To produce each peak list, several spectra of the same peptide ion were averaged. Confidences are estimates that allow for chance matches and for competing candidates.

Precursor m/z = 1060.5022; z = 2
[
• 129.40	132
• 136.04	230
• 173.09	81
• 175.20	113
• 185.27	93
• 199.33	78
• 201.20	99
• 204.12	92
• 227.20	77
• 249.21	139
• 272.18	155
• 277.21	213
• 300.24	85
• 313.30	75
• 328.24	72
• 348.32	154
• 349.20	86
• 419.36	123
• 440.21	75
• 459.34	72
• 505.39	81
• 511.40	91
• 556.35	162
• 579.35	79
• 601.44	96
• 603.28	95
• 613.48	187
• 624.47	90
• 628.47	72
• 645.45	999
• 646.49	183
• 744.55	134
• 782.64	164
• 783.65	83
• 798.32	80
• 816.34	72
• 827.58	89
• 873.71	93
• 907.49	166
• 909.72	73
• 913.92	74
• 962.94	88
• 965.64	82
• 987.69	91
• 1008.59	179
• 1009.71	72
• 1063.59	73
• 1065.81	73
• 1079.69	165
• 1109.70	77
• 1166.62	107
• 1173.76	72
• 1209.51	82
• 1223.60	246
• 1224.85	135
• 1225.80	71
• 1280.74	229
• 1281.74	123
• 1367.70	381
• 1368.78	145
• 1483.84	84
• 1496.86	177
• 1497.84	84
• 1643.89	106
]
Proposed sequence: YLAEFESGGSATYVPEFPR
ID confidence: 99%
Competing matches: none
Formula: C98H138N22O31
Order not shown by the fragments: Y1-L2, P15-E16
Fragment ions: 175.20 (y1) | 249.21 (a2) | 272.18 (y2) | 277.21 (b2) | 348.32 (b3) | 419.36 (y3) | 459.34 (b4-H2O) | 624.47 (b5) | 628.47 (y5-NH3) | 645.45 (y5) | 646.49 (y5 13C) | 744.55 (y6) | 907.49 (y7) | 1008.59 (y8) | 1009.71 (y8 13C) | 1079.69 (y9) | 1166.62 (y10) | 1223.60 (y11) | 1280.74 (y12) | 1281.74 (y12 13C) | 1367.70 (y13) | 1368.78 (y13 13C) | 1496.86 (y14) | 1497.84 (y14 13C) | 1643.89 (y15)

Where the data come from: In terms of species, the sample is from Zea mays. The data were collected using HCD fragmentation. Low-resolution MS/MS; allow 0.5 m/z on fragment masses.